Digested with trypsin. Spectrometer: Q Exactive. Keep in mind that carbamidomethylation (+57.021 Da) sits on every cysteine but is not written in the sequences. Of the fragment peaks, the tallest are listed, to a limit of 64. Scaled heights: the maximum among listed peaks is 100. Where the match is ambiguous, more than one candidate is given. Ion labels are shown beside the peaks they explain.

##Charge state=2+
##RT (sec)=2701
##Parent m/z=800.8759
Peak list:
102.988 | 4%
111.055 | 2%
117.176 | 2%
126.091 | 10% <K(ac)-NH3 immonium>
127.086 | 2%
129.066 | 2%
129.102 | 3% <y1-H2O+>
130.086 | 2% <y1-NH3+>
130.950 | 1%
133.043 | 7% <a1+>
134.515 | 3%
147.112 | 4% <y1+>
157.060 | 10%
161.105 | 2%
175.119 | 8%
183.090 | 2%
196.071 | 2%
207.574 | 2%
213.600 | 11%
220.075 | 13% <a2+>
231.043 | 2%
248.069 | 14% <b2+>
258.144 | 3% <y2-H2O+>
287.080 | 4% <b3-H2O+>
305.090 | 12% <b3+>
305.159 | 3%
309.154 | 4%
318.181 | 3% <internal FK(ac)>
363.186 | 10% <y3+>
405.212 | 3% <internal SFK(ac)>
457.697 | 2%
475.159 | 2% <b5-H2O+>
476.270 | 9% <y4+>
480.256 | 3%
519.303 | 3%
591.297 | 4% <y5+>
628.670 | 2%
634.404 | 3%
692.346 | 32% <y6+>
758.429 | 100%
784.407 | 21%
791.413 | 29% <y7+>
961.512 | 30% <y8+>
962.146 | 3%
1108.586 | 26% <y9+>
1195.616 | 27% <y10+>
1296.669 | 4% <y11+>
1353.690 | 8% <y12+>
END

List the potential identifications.
CSGTSFK(ac)VTDLSEK
P(correct): 99%